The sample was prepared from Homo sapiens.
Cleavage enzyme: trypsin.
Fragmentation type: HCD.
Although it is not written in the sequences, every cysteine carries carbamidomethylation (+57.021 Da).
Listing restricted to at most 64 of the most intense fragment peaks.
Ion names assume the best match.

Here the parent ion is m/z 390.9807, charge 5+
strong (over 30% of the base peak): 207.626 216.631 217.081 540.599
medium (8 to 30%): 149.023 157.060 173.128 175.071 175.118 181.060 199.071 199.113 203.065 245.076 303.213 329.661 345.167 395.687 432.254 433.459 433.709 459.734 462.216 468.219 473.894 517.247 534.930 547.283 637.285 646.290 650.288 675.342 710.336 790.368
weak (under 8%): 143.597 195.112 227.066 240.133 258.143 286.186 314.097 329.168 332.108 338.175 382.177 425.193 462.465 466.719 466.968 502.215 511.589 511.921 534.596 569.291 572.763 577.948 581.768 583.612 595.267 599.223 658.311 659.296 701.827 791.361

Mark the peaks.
[(175.118, "y1+ +R"), (303.213, "y2+ +K"), (432.254, "y3+ +E"), (216.631, "y3++"), (547.283, "y4+ +D"), (675.342, "y5+ +Q"), (338.175, "y5++"), (790.368, "y6+ +D"), (395.687, "y6++"), (459.734, "y7++ +K"), (517.247, "y8++ +D"), (345.167, "y8+++"), (581.768, "y9++ +E"), (646.290, "y10++ +E"), (710.336, "y11++ +K"), (473.894, "y11+++"), (511.589, "y12+++ +I"), (540.599, "y13+++ +S"), (583.612, "y14+++ +E"), (203.065, "b2+ +SD"), (332.108, "b3+ +E"), (286.186, "y2-NH3+"), (143.597, "y2-NH3++"), (207.626, "y3-H2O++"), (658.311, "y5-NH3+"), (329.168, "y5-H2O++"), (329.661, "y5-NH3++"), (637.285, "y10-H2O++"), (701.827, "y11-NH3++"), (314.097, "b3-H2O+"), (175.071, "a2+"), (199.071, "internal-ES-H2O"), (217.081, "internal-ES"), (227.066, "internal-DE-H2O"), (240.133, "internal-KE-H2O"), (245.076, "internal-DE"), (258.143, "internal-KE"), (502.215, "internal-KEED"), (511.921, "y12+++ M+1")]

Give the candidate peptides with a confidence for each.
* SDESIKEEDKDQDEKR (0.90)

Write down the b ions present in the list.
b2 and b3.

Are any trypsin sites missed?
3, after K6, K10 and K15.